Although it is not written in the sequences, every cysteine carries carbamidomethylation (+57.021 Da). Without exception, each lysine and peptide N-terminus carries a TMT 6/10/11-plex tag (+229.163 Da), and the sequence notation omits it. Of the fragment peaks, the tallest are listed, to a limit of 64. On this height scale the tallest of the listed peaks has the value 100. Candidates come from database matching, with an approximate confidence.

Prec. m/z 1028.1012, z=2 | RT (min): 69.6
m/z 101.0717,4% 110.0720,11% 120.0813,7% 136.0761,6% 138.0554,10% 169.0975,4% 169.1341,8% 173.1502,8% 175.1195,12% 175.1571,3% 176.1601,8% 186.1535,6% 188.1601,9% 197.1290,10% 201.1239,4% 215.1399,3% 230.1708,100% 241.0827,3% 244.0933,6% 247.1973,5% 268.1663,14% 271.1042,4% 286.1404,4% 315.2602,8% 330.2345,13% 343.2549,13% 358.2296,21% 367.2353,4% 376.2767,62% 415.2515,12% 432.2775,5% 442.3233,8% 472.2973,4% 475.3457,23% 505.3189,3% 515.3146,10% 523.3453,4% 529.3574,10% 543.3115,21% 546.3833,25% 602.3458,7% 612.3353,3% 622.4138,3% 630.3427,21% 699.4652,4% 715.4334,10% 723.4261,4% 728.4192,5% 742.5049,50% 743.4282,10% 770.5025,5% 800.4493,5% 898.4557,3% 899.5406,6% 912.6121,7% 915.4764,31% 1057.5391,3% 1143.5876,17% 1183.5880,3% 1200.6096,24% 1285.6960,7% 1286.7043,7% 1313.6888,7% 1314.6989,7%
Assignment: QGQSLGDLDGIPVAVK 99%
Chemical formula: C85[13C]8H157N21[15N]2O28; Calculated mass: 2054.1777 Da; Share of listed intensity explained: 76%; Protein match: Glutamyl-tRNA(Gln) amidotransferase subunit A, mitochondrial (Qrsl1, Q9CZN8); Measured neutral mass: 2054.188 Da; Residues the ladder does not order: L8-D9, P12-V13
Interpreted peaks:
m/z 101.0717,4% [imm(Q)] 110.0720,11% [unknown] 120.0813,7% [unknown] 136.0761,6% [unknown] 138.0554,10% [unknown] 169.0975,4% [unknown] 169.1341,8% [PV-CO internal] 173.1502,8% [unknown] 175.1195,12% [unknown] 175.1571,3% [unknown] 176.1601,8% [unknown] 186.1535,6% [unknown] 188.1601,9% [unknown] 197.1290,10% [PV internal] 201.1239,4% [SL internal] 215.1399,3% [unknown] 230.1708,100% [whole tag] 241.0827,3% [unknown] 244.0933,6% [unknown] 247.1973,5% [unknown] 268.1663,14% [GIP internal] 271.1042,4% [unknown] 286.1404,4% [LGD internal] 315.2602,8% [unknown] 330.2345,13% [a1] 343.2549,13% [unknown] 358.2296,21% [b1] 367.2353,4% [GIPV internal] 376.2767,62% [y1] 415.2515,12% [b2] 432.2775,5% [unknown] 442.3233,8% [unknown] 472.2973,4% [unknown] 475.3457,23% [y2] 505.3189,3% [y8-H2O^2+] 515.3146,10% [a3] 523.3453,4% [unknown] 529.3574,10% [y3-NH3] 543.3115,21% [b3] 546.3833,25% [y3] 602.3458,7% [a4] 612.3353,3% [b4-H2O] 622.4138,3% [unknown] 630.3427,21% [b4] 699.4652,4% [unknown] 715.4334,10% [a5] 723.4261,4% [unknown] 728.4192,5% [unknown] 742.5049,50% [y5] 743.4282,10% [b5] 770.5025,5% [unknown] 800.4493,5% [b6] 898.4557,3% [b7-NH3] 899.5406,6% [unknown] 912.6121,7% [y7] 915.4764,31% [b7] 1057.5391,3% [unknown] 1143.5876,17% [b9] 1183.5880,3% [b10-NH3] 1200.6096,24% [b10] 1285.6960,7% [a11] 1286.7043,7% [a11 isotope] 1313.6888,7% [b11] 1314.6989,7% [b11 isotope]

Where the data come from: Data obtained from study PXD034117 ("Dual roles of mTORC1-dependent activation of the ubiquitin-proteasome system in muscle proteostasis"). Sample: Mus musculus. Gastrocnemius or tibialis anterior lysed in SDC, trypsin digested, TMT 10-plex labeled, high-pH fractionated into 12 fractions; nanoLC (EASY-nLC 1000, C18, 90 min gradient) on Q Exactive HF, HCD. Experimental condition: material: skeletal muscle. Protein cleavage by trypsin. Data acquired on Q Exactive HF.